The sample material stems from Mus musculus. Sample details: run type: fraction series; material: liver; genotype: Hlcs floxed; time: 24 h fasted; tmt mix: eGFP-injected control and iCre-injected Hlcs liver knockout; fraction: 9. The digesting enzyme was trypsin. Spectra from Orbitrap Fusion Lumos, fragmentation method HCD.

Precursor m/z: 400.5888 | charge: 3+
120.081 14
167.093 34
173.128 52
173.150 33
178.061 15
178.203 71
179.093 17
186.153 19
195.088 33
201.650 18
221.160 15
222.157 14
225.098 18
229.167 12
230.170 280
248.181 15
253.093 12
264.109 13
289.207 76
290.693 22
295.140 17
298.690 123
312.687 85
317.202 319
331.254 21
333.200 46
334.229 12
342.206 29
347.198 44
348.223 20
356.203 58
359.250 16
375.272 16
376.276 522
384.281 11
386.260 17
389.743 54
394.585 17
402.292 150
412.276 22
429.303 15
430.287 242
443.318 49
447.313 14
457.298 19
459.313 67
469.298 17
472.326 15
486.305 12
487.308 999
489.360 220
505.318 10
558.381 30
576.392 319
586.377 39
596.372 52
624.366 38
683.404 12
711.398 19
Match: (+229.16)-SIGHSIK(+229.16)
Match probability: 0.99
Mods: a TMT 6/10/11-plex tag on the N-terminus and a TMT 6/10/11-plex tag on K7; Precursor error: +0.5 ppm; Matched intensity: 81%; Cleavages seen: 6 of 6; Precursor neutral mass: 1198.745 Da
Annotation:
376.28	y1
489.36	y2
576.39	y3
317.20	b1
430.29	b2
487.31	b3
624.37	b4
312.69	b4^2+
711.40	b5
356.20	b5^2+
359.25	y1-NH3
558.38	y3-H2O
348.22	y4-H2O^2+
412.28	b2-H2O
469.30	b3-H2O
347.20	b5-H2O^2+
289.21	a1
402.29	a2
459.31	a3
596.37	a4
683.40	a5
394.59	prec-H2O^3+
167.09	internal GH-CO
195.09	internal GH
225.10	internal HS
230.17	intact tag